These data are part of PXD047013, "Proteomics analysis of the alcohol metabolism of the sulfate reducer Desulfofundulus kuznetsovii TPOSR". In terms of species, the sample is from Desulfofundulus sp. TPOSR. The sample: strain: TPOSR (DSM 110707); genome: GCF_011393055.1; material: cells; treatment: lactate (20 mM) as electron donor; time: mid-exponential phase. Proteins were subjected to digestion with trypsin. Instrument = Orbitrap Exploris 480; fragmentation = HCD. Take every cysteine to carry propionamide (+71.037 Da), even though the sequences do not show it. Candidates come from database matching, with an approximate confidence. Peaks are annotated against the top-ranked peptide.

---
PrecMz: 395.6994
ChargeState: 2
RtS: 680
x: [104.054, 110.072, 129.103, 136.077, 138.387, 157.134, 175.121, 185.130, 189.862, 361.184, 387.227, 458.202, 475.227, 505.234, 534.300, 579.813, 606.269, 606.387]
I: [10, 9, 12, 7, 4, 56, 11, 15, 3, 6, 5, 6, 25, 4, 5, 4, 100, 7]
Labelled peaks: y1 175.121; y3 361.184; y4 475.227; y5 606.269; b2 185.130; y4-NH3 458.202; a2 157.134; M immonium 104.054
Best candidate: AIMNGER, probability 0.95
Molecular formula: C31H55N11O11S
Calculated monoisotopic mass: 789.3803 Da
Mass error: +5.0 ppm
Matched intensity: 79%
Measured neutral mass: 789.384 Da
Order taken from the database: A1-I2, G5-E6